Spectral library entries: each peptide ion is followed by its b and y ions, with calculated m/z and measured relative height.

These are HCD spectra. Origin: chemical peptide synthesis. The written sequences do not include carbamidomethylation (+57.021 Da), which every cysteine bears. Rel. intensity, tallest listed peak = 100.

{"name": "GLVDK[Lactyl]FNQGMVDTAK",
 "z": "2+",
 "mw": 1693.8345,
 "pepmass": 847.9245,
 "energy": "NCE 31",
 "productMz": [147.113, 171.113, 218.150, 270.181, 319.198, 361.181, 385.208, 434.225, 516.261, 533.293, 555.766, 585.324, 655.824, 664.333, 713.338, 721.355, 732.393, 963.456, 974.494, 1110.525, 1162.556, 1310.641, 1425.668, 1524.736],
 "ab": [90, 100, 88, 28, 39, 8, 37, 67, 24, 36, 3, 19, 13, 19, 9, 64, 19, 72, 11, 67, 5, 11, 32, 4],
 "assignment": ["y1", "b2", "y2", "b3", "y3", "y7²⁺", "b4", "y4", "b9²⁺", "y5", "y10²⁺", "b5", "y11²⁺", "y6", "y12²⁺", "y7", "b6", "y9", "b8", "y10", "b10", "y11", "y12", "y13"]}

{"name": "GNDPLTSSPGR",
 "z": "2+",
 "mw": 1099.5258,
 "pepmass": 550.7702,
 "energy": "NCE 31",
 "productMz": [172.072, 175.119, 232.140, 287.099, 329.193, 359.198, 384.151, 407.725, 416.225, 465.238, 497.235, 503.257, 598.283, 604.305, 685.315, 717.389, 772.347, 814.442, 929.469],
 "ab": [35, 100, 3, 27, 28, 4, 9, 50, 21, 9, 5, 58, 5, 88, 3, 25, 2, 78, 10],
 "assignment": ["b2", "y1", "y2", "b3", "y3", "y7²⁺", "b4", "y8²⁺", "y4", "y9²⁺", "b5", "y5", "b6", "y6", "b7", "y7", "b8", "y8", "y9"]}

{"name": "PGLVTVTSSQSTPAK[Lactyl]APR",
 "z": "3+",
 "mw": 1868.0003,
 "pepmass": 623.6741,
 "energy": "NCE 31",
 "productMz": [155.081, 175.119, 268.166, 272.166, 272.172, 343.209, 356.211, 367.234, 406.735, 468.282, 543.325, 567.350, 614.362, 668.398, 701.370, 711.415, 755.430, 812.462, 842.462, 899.495, 970.520, 1027.553, 1201.617],
 "ab": [17, 41, 13, 14, 14, 18, 33, 9, 5, 7, 17, 13, 2, 1, 1, 100, 1, 5, 1, 8, 1, 2, 1],
 "assignment": ["b2", "y1", "b3", "y4²⁺", "y2", "y3", "y6²⁺", "b4", "y7²⁺", "b5", "y4", "b6", "y5", "b7", "y13²⁺", "y6", "b8", "y7", "b9", "y8", "b10", "y9", "y11"]}

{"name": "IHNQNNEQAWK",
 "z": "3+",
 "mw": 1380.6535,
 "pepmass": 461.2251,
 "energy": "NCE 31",
 "productMz": [147.113, 202.618, 247.130, 251.150, 266.648, 304.151, 331.169, 333.192, 361.172, 365.193, 388.190, 404.229, 425.694, 445.212, 493.252, 525.242, 532.288, 607.295, 661.330, 721.338, 775.373, 850.380, 889.416, 978.439],
 "ab": [100, 2, 13, 61, 2, 11, 4, 96, 19, 27, 3, 93, 24, 27, 43, 5, 45, 25, 51, 23, 21, 11, 3, 1],
 "assignment": ["y1", "y3²⁺", "b4²⁺", "b2", "y4²⁺", "b5²⁺", "y5²⁺", "y2", "b6²⁺", "b3", "y6²⁺", "y3", "b7²⁺", "y7²⁺", "b4", "b9²⁺", "y4", "b5", "y5", "b6", "y6", "b7", "y7", "b8"]}

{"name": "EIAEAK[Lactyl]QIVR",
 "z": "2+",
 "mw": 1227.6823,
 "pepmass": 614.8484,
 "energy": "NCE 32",
 "productMz": [175.119, 243.134, 274.187, 314.171, 387.271, 393.745, 443.214, 493.785, 515.330, 715.446, 786.483, 842.425, 915.526, 986.563, 1054.578, 1099.647],
 "ab": [54, 41, 27, 7, 13, 3, 11, 3, 36, 40, 77, 2, 43, 100, 2, 1],
 "assignment": ["y1", "b2", "y2", "b3", "y3", "y6²⁺", "b4", "y8²⁺", "y4", "y5", "y6", "b7", "y7", "y8", "b9", "y9"]}

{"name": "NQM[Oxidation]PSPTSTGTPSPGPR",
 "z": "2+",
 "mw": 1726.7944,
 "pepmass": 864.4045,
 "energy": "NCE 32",
 "productMz": [175.119, 243.109, 272.172, 329.193, 390.144, 426.246, 487.197, 513.278, 574.229, 577.794, 610.331, 621.310, 669.836, 743.354, 768.400, 772.329, 807.383, 869.448, 956.480, 1057.527, 1154.580, 1241.612, 1302.563, 1338.665, 1485.700],
 "ab": [1, 100, 1, 2, 51, 12, 1, 1, 4, 11, 26, 2, 5, 11, 13, 1, 1, 15, 13, 4, 45, 7, 1, 100, 4],
 "assignment": ["y1", "b2", "y2", "y3", "b3", "y4", "b4", "y5", "b5", "y12²⁺", "y6", "y13²⁺", "y14²⁺", "y15²⁺", "y8", "b7", "y16²⁺", "y9", "y10", "y11", "y12", "y13", "b13", "y14", "y15"]}

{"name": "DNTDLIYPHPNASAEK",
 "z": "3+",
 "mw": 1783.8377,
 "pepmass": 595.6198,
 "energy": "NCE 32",
 "productMz": [147.113, 230.077, 276.155, 331.125, 347.193, 358.682, 427.212, 434.225, 446.152, 475.738, 557.270, 559.236, 613.812, 619.305, 640.799, 670.354, 716.357, 727.867, 778.391, 835.413, 853.416, 950.469, 1113.532, 1226.616],
 "ab": [59, 65, 14, 36, 4, 14, 97, 11, 1, 69, 100, 7, 13, 11, 1, 12, 73, 16, 4, 9, 14, 63, 10, 5],
 "assignment": ["y1", "b2", "y2", "b3", "y3", "y7²⁺", "y8²⁺", "y4", "b4", "y9²⁺", "y10²⁺", "b5", "y11²⁺", "y6", "b11²⁺", "y12²⁺", "y7", "y13²⁺", "y14²⁺", "y15²⁺", "y8", "y9", "y10", "y11"]}

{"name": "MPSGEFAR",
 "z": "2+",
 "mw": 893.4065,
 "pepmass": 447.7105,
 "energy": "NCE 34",
 "productMz": [175.119, 229.101, 246.156, 316.133, 382.190, 393.224, 502.197, 522.267, 579.289, 666.321, 763.373],
 "ab": [23, 2, 2, 2, 28, 14, 1, 4, 22, 100, 62],
 "assignment": ["y1", "b2", "y2", "b3", "y7²⁺", "y3", "b5", "y4", "y5", "y6", "y7"]}

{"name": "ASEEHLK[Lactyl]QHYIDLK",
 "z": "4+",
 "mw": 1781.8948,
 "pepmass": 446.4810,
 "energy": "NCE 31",
 "productMz": [147.113, 159.076, 260.197, 277.614, 326.189, 375.224, 394.719, 432.539, 456.254, 488.308, 498.243, 499.268, 508.576, 542.282, 546.270, 554.221, 558.806, 566.773, 571.293, 615.348, 648.304, 651.371, 667.305, 704.846, 748.399, 762.360, 788.430, 812.920, 867.421, 916.489, 995.479, 1116.605, 1132.538, 1229.689],
 "ab": [47, 15, 100, 1, 1, 6, 3, 1, 3, 5, 1, 3, 1, 4, 6, 1, 5, 1, 29, 6, 1, 7, 1, 1, 4, 2, 4, 1, 1, 1, 1, 1, 1, 1],
 "assignment": ["y1", "b2", "y2", "b5²⁺", "y5²⁺", "y3", "y6²⁺", "b10³⁺", "y10³⁺", "y4", "b8²⁺", "y11³⁺", "b12³⁺", "y12³⁺", "b13³⁺", "b5", "y8²⁺", "b9²⁺", "y13³⁺", "y9²⁺", "b10²⁺", "y5", "b6", "b11²⁺", "y11²⁺", "b12²⁺", "y6", "y12²⁺", "b7", "y7", "b8", "y8", "b9", "y9"]}

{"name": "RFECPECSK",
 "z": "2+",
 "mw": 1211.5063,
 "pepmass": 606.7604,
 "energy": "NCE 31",
 "productMz": [147.113, 234.145, 297.129, 304.177, 345.655, 394.175, 410.176, 433.219, 490.192, 523.218, 533.708, 593.250, 620.271, 690.303, 780.302, 819.345, 909.344, 979.376, 1056.412, 1066.408],
 "ab": [90, 83, 14, 4, 7, 62, 21, 47, 3, 4, 4, 75, 27, 11, 8, 100, 1, 53, 15, 16],
 "assignment": ["y1", "y2", "b4²⁺", "b2", "b5²⁺", "y3", "b6²⁺", "b3", "b7²⁺", "y4", "b8²⁺", "b4", "y5", "b5", "y6", "b6", "y7", "b7", "y8", "b8"]}

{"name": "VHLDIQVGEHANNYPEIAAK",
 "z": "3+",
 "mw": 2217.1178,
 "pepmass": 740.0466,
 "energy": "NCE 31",
 "productMz": [145.097, 147.113, 218.150, 237.135, 289.187, 350.219, 353.698, 396.219, 402.271, 403.232, 465.246, 510.261, 564.793, 578.330, 600.312, 614.309, 628.366, 706.388, 707.341, 714.355, 791.430, 795.887, 805.457, 820.905, 844.413, 877.447, 908.934, 934.961, 965.476, 991.503, 991.521, 1019.516, 1090.553, 1128.580, 1227.612, 1356.654, 1413.676, 1590.766],
 "ab": [1, 37, 20, 100, 28, 42, 2, 3, 9, 1, 10, 1, 2, 12, 1, 14, 36, 11, 45, 7, 12, 12, 9, 1, 4, 16, 9, 7, 4, 34, 34, 4, 11, 1, 3, 3, 6, 1],
 "assignment": ["y3²⁺", "y1", "y2", "b2", "y3", "b3", "b6²⁺", "y7²⁺", "y4", "b7²⁺", "b4", "y9²⁺", "b10²⁺", "b5", "b11²⁺", "y11²⁺", "y6", "b6", "y13²⁺", "b13²⁺", "y7", "b14²⁺", "b7", "y15²⁺", "b15²⁺", "y16²⁺", "b16²⁺", "y17²⁺", "b17²⁺", "y18²⁺", "b9", "y9", "y10", "b10", "y11", "y12", "y13", "b14"]}

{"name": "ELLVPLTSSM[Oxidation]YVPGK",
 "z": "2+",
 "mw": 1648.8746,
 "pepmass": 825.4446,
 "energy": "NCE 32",
 "productMz": [147.113, 204.134, 243.134, 301.187, 356.218, 455.286, 563.319, 598.305, 710.354, 884.418, 985.466, 1098.550, 1195.603, 1250.634, 1294.671],
 "ab": [11, 4, 100, 32, 56, 8, 6, 5, 1, 2, 1, 4, 29, 1, 1],
 "assignment": ["y1", "y2", "b2", "y3", "b3", "b4", "y5", "y11²⁺", "y6", "y8", "y9", "y10", "y11", "b11", "y12"]}

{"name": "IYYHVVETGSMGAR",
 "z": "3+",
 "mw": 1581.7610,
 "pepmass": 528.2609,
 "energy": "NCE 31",
 "productMz": [175.119, 217.613, 261.129, 277.155, 289.142, 289.639, 303.178, 338.676, 340.163, 388.211, 434.218, 440.218, 452.732, 454.219, 521.250, 531.766, 572.282, 577.277, 578.271, 653.814, 676.345, 679.319, 775.414, 808.362, 904.456, 907.430, 1005.504, 1006.499, 1062.526, 1143.557, 1149.557],
 "ab": [44, 12, 13, 24, 9, 4, 100, 12, 3, 2, 71, 2, 1, 5, 67, 1, 18, 29, 100, 15, 44, 64, 18, 49, 23, 41, 6, 40, 2, 4, 2],
 "assignment": ["y1", "y4²⁺", "y5²⁺", "b2", "b4²⁺", "y6²⁺", "y3", "b5²⁺", "y7²⁺", "b6²⁺", "y4", "b3", "b7²⁺", "y9²⁺", "y5", "b9²⁺", "y11²⁺", "b4", "y6", "y12²⁺", "b5", "y7", "b6", "y8", "b7", "y9", "b8", "y10", "b9", "y11", "b10"]}